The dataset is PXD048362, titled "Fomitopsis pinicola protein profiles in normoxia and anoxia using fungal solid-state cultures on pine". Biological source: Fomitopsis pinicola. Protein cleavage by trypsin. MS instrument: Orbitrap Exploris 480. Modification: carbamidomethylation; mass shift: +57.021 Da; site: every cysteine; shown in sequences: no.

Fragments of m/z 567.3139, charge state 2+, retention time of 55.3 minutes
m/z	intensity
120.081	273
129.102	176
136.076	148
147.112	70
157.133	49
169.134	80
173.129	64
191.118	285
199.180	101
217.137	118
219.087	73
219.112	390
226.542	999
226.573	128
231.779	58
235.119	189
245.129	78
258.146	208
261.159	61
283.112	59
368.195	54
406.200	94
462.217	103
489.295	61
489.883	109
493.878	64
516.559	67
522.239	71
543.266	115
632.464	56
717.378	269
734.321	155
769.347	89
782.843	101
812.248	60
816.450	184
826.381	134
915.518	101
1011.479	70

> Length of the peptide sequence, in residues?
The peptide has 11 residues.

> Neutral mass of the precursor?
Using (m/z − 1.00728) × 2, the mass is 1132.613 Da.

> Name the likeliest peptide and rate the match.
AFVVAAIDEAK (prob. 0.99)

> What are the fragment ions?
147.112 y1
462.217 y4
717.378 y7
816.450 y8
915.518 y9
219.112 b2
129.102 y1-H2O
191.118 a2
120.081 imm(F)

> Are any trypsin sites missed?
No site was missed.

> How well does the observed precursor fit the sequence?
The calculated m/z equals 567.3137; accordingly, the error equals +0.4 ppm.